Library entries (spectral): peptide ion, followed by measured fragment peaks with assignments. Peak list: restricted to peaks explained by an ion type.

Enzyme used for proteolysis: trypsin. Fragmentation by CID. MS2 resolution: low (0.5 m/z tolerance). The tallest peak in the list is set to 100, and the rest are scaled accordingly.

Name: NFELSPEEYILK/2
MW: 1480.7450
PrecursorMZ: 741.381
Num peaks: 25
234.04 10 a2+
244.97 14 b2-NH3+
262.03 35 b2+
374.02 7 b3-NH3+
391.03 46 b3+
391.96 14 b3+ iso1
476.12 7 a4+
487.02 9 b4-NH3+
503.99 46 b4+
505.05 14 b4+ iso1
536.21 7 y4+
573.03 9 b5-H2O+
574.02 13 b5-NH3+
591.07 36 b5+
592.07 17 b5+ iso1
670.22 8 b6-H2O+
732.18 25 precursor-H2O++
891.22 67 y7+
946.26 6 b8+
978.22 100 y8+
979.23 68 y8+ iso1
1091.28 48 y9+
1092.30 30 y9+ iso1
1220.28 34 y10+
1221.36 20 y10+ iso1
Match confidence: confident, 99%

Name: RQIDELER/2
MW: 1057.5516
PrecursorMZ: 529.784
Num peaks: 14
174.97 18 y1+
369.98 9 a3+
417.12 23 y3+
418.02 6 y3+ iso1
496.10 8 b4-NH3+
513.04 100 b4+
514.14 32 b4+ iso1
520.42 32 precursor-H2O++
546.13 58 y4+
547.13 16 y4+ iso1
642.10 15 b5+
661.12 8 y5+
755.20 11 b6+
902.17 8 y7+
Match confidence: confident, 99%

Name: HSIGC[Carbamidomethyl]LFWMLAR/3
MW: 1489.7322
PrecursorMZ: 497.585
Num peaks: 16
246.01 20 y2+
334.73 26 b6++
338.71 62 y5++
359.06 28 y3+
360.18 8 y3+ iso1
408.27 100 b7++
412.18 34 y6++
468.61 10 y7++
490.12 45 y4+
555.12 14 b5+
566.78 44 b9++
623.30 50 b10++
658.76 26 b11++
668.08 43 b6+
669.16 18 b6+ iso1
676.13 72 y5+
Match confidence: confident, 99%